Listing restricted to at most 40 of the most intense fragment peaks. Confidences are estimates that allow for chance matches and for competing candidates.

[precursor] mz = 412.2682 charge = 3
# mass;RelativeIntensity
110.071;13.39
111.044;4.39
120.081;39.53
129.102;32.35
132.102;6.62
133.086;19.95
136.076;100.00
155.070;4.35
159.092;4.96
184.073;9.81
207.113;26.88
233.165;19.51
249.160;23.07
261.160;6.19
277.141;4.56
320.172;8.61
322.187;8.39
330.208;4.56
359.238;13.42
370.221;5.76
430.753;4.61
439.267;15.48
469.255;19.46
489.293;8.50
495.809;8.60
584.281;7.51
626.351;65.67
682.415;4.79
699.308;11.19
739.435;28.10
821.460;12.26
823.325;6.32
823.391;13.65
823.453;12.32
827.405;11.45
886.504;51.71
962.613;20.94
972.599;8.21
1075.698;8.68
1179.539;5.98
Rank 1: LRWRHKLLL
Reliability: 90%
Modifications: none
Molecular formula: C59H99N19O10
Mass error: +0.4 ppm
Backbone bonds with an ion: 3 of 8
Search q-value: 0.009
From protein: UDP-N-acetylglucosamine--dolichyl-phosphate N-acetylglucosaminephosphotransferase (DPAGT1, Q9H3H5)
Location: 120-128
Taxon: Homo sapiens
Measured neutral mass: 1233.783 Da
Residues the ladder does not order: L1-K6
Interpreted peaks: b6 2+ at 439.27, imm(H) at 110.07, b7 2+ at 495.81, b7-H2O at 972.60, y1 at 132.10, imm(W) at 159.09, b6-NH3 2+ at 430.75
Likely interfering peptide: KYIKDDFRF [z=3] - y2 at 322.19, y3 at 469.26, y4 at 584.28, y5 at 699.31, y6 at 827.41

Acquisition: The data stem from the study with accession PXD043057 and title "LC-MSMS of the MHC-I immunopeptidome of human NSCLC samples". The sample originates from Homo sapiens. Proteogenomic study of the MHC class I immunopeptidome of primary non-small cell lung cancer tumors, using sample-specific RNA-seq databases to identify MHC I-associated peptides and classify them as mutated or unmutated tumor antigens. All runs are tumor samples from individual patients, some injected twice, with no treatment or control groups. Recorded for this sample: material: lung tumor tissue; clinical group: non-small cell lung carcinoma; extract: MHC class I immunoprecipitation (W6/32), eluted peptides. The peptides were analyzed without enzymatic digestion. These spectra were measured on orbitrap.